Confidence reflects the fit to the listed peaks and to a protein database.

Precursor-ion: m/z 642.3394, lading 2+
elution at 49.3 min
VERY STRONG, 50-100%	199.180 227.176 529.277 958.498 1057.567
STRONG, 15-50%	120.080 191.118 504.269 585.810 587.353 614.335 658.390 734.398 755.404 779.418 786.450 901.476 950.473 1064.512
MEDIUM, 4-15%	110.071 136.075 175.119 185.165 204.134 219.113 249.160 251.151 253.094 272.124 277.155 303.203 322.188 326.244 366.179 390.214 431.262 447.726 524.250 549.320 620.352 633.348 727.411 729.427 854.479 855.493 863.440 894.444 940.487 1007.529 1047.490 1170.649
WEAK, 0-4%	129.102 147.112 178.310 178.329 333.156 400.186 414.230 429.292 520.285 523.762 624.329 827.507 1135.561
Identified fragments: 175.119 [y_1 +R]; 529.277 [y_5]; 779.418 [y_7 +HL]; 390.214 [y_7^2]; 894.444 [y_8 +D]; 447.726 [y_8^2]; 1007.529 [y_9 +L]; 504.269 [y_9^2]; 277.155 [b_2 +LY]; 755.404 [b_6]; 249.160 [a_2]; 727.411 [a_6]; 366.179 [internal LDH]; 110.071 [imm. H]; 136.075 [imm. Y]
Potential peptides:
* LYLDHLPAADR, 0.99
Modifications: none | Chemical formula: C58H90N16O17 | Precursor neutral mass: 1282.664 Da
Likely co-fragmented peptide: ILVGDGAAGVQVGK [z=2] - 147.112 [y_1]; 204.134 [y_2]; 227.176 [b_2]; 303.203 [y_3]; 326.244 [b_3]; 431.262 [y_4]; 587.353 [y_6]; 658.390 [y_7]; 729.427 [y_8]; 786.450 [y_9]; 901.476 [y_10]; 958.498 [y_11]; 1057.567 [y_12]; 1170.649 [y_13]

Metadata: Organisms in this study: Yarrowia lipolytica and Rhodotorula toruloides. Sample details: strain: IFO0880; material: cells; method: label-free data-dependent acquisition, Orbitrap Fusion Lumos. Digestion was done with trypsin. Precursors were fragmented using HCD.